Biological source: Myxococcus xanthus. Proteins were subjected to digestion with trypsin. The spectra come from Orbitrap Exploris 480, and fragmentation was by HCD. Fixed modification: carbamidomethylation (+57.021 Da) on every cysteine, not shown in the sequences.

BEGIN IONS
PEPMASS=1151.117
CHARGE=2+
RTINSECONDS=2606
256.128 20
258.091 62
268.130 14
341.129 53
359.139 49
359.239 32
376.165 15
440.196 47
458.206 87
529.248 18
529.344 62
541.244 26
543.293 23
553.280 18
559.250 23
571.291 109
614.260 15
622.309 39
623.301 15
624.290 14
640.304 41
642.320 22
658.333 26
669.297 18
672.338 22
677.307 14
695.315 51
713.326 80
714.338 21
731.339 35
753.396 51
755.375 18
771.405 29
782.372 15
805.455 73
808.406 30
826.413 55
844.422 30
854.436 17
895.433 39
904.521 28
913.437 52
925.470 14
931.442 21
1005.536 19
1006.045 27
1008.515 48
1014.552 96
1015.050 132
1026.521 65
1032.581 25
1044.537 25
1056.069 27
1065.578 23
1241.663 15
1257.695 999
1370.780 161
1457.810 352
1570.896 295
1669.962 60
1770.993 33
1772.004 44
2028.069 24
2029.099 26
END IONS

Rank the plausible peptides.
ATTPCTVLSLPQQVFEGLIAR
Reliability: confident

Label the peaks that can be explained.
1257.695 y11
1457.810 y13
1570.896 y14
1370.780 y12
1015.050 y18^2 M+1
571.291 int. PCTVL
1014.552 y18^2
458.206 int. PCTV
713.326 b7-H2O
805.455 y7
1026.521 b10-H2O
258.091 int. PC
529.344 y5
1669.962 y15
826.413 b8-H2O
341.129 int. TPC-H2O
913.437 b9-H2O
359.139 int. TPC
1772.004 y16 M+1
731.339 b7
1770.993 y16
359.239 y3
844.422 b8
904.521 y8
1006.045 y18-NH3^2
1056.069 y19-H2O^2
1032.581 y9
1044.537 b10
256.128 b3-H2O
1005.536 y18-H2O^2
614.260 b6-H2O